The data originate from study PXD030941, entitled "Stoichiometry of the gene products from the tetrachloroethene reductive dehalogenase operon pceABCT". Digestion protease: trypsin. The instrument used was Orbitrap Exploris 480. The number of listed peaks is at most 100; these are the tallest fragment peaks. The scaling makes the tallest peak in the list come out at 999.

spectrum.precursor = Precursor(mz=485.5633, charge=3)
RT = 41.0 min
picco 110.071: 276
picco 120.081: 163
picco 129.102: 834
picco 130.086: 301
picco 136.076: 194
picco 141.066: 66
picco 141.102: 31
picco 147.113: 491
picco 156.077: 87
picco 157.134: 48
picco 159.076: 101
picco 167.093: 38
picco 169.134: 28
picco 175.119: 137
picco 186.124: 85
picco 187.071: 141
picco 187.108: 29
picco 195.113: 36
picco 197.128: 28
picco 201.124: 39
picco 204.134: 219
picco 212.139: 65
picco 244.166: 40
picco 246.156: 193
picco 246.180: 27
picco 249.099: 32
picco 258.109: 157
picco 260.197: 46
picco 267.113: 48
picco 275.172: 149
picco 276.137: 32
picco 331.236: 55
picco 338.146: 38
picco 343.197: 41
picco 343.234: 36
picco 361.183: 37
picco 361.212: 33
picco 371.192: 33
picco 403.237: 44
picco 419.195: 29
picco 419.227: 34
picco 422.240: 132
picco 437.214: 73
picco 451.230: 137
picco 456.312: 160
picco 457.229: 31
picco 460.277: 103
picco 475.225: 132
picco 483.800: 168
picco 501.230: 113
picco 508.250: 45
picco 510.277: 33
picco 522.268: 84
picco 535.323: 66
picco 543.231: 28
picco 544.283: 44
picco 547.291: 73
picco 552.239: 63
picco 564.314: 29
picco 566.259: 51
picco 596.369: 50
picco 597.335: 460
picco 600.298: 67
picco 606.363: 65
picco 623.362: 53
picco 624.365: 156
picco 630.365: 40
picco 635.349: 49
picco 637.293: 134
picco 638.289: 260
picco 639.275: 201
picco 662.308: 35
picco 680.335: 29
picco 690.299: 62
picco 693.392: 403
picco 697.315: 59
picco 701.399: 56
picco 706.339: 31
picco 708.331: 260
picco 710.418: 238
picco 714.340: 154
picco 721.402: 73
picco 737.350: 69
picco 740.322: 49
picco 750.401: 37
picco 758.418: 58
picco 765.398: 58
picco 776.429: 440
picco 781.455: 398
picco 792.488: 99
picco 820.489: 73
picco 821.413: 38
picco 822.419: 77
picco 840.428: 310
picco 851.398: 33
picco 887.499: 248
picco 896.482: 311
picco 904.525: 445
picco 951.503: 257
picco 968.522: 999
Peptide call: KQIDETTSDFDR [fairly high]
Elemental formula: C60H95N17O25; Intensity explained: 6%; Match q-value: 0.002; Neutral mass: 1453.668 Da
Annotated peaks: 175.119 (y1) | 437.214 (y3) | 552.239 (y4) | 639.275 (y5) | 740.322 (y6) | 120.081 (b2-H2O++) | 501.230 (b9-NH3++)
Probable second peptide in the scan: KM[Oxidation]SALFAGK/2 at m/z 484.77, with 147.113 (y1) | 204.134 (y2) | 275.172 (y3) | 276.137 (b2) | 422.240 (y4) | 535.323 (y5) | 547.291 (b5) | 606.363 (y6) | 693.392 (y7) | 765.398 (b7) | 822.419 (b8) | 840.428 (y8)